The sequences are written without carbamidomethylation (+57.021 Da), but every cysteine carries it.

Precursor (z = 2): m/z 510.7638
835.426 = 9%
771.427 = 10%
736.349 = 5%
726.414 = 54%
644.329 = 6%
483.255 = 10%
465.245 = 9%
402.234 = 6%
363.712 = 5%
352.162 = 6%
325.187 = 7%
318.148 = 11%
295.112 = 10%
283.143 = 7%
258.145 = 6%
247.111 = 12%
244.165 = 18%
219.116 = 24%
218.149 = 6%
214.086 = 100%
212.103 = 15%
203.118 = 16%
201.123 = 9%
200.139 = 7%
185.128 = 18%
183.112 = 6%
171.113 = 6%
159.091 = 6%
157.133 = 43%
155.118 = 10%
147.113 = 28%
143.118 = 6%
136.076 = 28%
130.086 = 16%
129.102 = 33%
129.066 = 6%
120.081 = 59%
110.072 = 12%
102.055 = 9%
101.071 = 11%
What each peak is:
120.081	F immonium
726.414	y7
129.102	y1-H2O
147.113	y1
244.165	y2
130.086	y1-NH3
295.112	b2
483.255	internal PNISA
325.187	internal PNI
402.234	y4
363.712	y7 2+
ID: FM[+15.9949]PNISAPK
Assignment confidence: 0.99
Runners-up: nothing close
Mods: oxidation on M2
Calculated monoisotopic mass: 1019.5110 Da
Precursor mass error: +2.0 ppm
Share of listed intensity explained: 37%
Bond coverage: 4 of 8
Organism: Danio rerio
Neutral mass: 1019.513 Da
Order not fixed by the main ion series: F1-M2, P3-I5, S6-A7

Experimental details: The sample was taken from Danio rerio. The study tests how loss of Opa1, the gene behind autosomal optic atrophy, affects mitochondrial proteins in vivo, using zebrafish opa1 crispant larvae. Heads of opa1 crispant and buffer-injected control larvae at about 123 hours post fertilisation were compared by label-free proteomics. Conditions of this sample: material: larval heads. Cleaved with trypsin. The mass spectrometer was Q Exactive. The software merged each recognised isotope cluster into one peak at charge 1.